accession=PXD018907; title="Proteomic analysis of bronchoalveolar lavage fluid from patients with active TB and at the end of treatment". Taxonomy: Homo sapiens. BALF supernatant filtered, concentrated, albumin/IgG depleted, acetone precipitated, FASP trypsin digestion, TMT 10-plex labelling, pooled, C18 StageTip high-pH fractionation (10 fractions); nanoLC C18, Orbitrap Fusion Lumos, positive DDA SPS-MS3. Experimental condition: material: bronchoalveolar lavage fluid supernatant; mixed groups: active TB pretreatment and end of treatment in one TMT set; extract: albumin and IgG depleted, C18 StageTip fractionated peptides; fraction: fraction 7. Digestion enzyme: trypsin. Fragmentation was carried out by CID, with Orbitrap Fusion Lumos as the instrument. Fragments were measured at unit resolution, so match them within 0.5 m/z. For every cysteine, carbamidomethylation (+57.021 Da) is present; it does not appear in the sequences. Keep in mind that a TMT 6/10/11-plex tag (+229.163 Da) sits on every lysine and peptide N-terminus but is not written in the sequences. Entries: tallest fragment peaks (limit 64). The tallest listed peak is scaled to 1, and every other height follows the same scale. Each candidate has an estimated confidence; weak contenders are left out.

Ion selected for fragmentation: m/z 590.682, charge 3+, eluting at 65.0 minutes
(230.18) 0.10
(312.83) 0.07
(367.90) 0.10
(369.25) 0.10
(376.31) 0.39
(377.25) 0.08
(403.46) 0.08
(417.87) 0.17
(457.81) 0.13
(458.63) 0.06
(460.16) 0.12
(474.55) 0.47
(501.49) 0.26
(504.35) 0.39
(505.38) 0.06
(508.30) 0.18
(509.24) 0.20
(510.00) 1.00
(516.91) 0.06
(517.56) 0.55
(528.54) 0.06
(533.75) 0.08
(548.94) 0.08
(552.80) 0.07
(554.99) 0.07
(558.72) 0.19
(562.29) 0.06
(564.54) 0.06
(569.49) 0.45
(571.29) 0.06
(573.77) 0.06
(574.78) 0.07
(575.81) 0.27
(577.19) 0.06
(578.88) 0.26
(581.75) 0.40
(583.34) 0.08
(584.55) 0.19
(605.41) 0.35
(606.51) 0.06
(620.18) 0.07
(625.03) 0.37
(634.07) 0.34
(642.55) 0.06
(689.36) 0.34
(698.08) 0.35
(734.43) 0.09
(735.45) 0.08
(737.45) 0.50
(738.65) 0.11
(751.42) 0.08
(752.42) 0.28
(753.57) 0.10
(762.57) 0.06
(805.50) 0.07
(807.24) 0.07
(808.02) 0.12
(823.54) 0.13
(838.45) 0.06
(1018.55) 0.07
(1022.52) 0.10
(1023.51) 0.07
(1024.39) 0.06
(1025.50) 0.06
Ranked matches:
1) GHEALPLAFTQK - 99%
Chemical formula: C76[13C]8H134N18[15N]2O21 | Theoretical neutral mass: 1769.0241 Da | Bonds covered: 8 of 11 | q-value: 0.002 | Observed mass: 1769.024 Da | Cleavage: one end was not made by the enzyme
Labelled peaks:
510.00: b8^2
517.56: y7^2
737.45: b5
474.55: b7^2
376.31: y1
504.35: y2
625.03: b10-H2O^2
605.41: y3
698.08: b11^2
634.07: b10^2
752.42: y4
508.30: y7-H2O^2
417.87: b6^2
823.54: y5
369.25: b5^2
753.57: y4+i
734.43: y4-H2O
583.34: b9^2
377.25: y1+i
805.50: y5-H2O
312.83: b4^2
1018.55: b8
505.38: y2+i
606.51: y3+i